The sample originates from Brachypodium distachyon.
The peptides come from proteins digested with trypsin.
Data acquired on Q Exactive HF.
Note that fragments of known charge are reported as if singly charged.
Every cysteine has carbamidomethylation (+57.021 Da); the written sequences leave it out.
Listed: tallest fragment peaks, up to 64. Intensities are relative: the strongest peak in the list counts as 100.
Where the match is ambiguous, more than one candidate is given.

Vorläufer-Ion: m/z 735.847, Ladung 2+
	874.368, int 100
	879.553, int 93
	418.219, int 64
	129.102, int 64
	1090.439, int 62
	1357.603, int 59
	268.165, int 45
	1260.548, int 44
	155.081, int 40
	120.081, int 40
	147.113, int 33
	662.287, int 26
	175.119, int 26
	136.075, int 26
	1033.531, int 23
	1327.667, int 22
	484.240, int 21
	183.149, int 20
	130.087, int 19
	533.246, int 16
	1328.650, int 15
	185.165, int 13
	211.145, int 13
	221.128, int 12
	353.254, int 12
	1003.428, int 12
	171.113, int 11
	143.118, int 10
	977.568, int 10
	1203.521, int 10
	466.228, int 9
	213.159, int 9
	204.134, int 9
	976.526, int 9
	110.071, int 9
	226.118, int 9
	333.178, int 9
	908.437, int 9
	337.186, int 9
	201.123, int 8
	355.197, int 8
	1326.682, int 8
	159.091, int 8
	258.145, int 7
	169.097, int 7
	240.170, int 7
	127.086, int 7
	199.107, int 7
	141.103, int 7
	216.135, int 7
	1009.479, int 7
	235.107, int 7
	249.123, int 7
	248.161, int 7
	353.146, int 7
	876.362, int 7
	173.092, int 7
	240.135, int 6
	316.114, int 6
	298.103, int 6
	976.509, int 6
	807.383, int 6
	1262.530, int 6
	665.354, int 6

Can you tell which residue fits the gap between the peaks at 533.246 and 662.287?
Subtraction gives 129.041, which matches the residue mass of glutamate (E) (129.043).

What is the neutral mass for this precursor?
From (m/z − 1.00728) × 2 we get 1469.679 Da.

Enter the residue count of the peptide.
13 residues.

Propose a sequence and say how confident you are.
1. IPGLSEPDEN(+0.98)GWR (99%)

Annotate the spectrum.
int(PG-CO) (127.086); int(GL-CO) (143.118); int(PG) (155.081); imm. W (159.091); int(GL) (171.113); y1 (175.119); a2 (183.149); int(LS) (201.123); b2 (211.145); int(GLS-H2O) (240.135); a3 (240.170); int(GLS) (258.145); b3 (268.165); int(PGLS) (355.197); y3 (418.219); int(PGLSE) (484.240); y4 (533.246); y5 (662.287); y7 (874.368); y9 (1090.439); y10 (1203.521); y11 (1260.548); y12 (1357.603)

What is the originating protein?
PsbP C-terminal domain-containing protein (LOC100842804, I1ITS3), residues 91 to 103.

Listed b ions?
b2 and b3.

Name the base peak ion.
The peak at m/z 874.368 belongs to y7, i.e. the last 7 residues (PDENGWR), charge 1+.